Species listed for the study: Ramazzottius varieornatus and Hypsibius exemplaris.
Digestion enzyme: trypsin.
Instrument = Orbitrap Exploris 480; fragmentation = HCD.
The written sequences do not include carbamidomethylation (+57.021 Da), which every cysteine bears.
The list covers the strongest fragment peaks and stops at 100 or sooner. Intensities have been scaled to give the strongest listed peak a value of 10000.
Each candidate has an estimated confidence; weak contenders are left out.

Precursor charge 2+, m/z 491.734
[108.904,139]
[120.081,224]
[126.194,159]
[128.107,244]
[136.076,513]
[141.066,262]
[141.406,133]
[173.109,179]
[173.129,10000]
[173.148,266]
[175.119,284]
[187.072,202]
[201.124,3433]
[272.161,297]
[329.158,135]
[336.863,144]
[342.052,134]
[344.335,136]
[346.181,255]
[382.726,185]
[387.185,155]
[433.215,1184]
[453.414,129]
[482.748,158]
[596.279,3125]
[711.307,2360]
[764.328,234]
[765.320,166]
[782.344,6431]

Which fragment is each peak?
imm(Y) 136.076, a2 173.129, y1 175.119, int(AD) 187.072, b2 201.124, b3 272.161, y3-NH3 329.158, y3 346.181, b4 387.185, y4 433.215, y5 596.279, y6 711.307, y7-H2O 764.328, y7-NH3 765.320, y7 782.344

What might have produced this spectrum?
SLADYSNGR
Est. probability: 0.99
Lower-ranked matches: none

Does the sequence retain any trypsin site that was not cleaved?
None were missed.

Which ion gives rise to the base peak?
Assignment for m/z 173.129: a2, i.e. the first 2 residues (SL), charge 1+, minus CO.

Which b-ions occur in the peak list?
b2, b3 and b4.